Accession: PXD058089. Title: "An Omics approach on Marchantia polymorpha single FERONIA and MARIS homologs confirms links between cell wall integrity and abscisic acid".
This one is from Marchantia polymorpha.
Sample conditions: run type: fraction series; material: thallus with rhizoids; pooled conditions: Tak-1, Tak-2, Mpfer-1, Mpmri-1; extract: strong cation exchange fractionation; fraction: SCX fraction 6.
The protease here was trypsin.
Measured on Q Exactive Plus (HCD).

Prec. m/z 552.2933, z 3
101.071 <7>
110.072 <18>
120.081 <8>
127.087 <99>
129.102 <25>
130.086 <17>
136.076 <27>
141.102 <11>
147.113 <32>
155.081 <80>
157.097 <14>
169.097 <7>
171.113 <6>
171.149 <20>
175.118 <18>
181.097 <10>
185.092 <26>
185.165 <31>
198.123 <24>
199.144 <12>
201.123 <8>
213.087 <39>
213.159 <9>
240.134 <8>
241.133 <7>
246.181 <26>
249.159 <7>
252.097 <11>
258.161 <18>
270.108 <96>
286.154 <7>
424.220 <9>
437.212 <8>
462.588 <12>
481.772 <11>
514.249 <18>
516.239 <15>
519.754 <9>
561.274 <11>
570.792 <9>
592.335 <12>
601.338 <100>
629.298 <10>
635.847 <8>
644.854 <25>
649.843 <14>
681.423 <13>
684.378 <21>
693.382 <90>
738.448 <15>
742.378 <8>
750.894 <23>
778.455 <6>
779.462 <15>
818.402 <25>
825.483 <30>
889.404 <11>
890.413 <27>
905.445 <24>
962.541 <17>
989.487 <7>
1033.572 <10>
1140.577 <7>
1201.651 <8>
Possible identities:
1) GPDPSPAAHSGPGPAIVK (prob. 0.90)
Backbone bonds with an ion: 11 of 17
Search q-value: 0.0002
Residues whose order the peaks leave open: G1-P2, P6-A7, P12-I16
Assigned peaks:
- 110.072: Imm-H
- 127.087: a2
- 129.102: y1-H2O
- 130.086: y1-NH3
- 141.102: internal-PA-CO
- 147.113: y1
- 155.081: b2
- 157.097: internal-PS-CO
- 169.097: internal-PA
- 185.092: internal-PS
- 185.165: internal-IV-CO
- 213.087: internal-PD
- 213.159: internal-IV
- 240.134: internal-PAA
- 246.181: y2
- 252.097: b3-H2O
- 270.108: b3
- 424.220: internal-PSPAA
- 462.588: y15³⁺
- 481.772: y10²⁺
- 561.274: internal-PSPAAH
- 592.335: y13-H2O²⁺
- 601.338: y13²⁺
- 635.847: y14-H2O²⁺
- 644.854: y14²⁺
- 681.423: y7
- 684.378: y15-H2O²⁺
- 693.382: y15²⁺
- 738.448: y8
- 742.378: y16-NH3²⁺
- 750.894: y16²⁺
- 825.483: y9
- 962.541: y10
- 1033.572: y11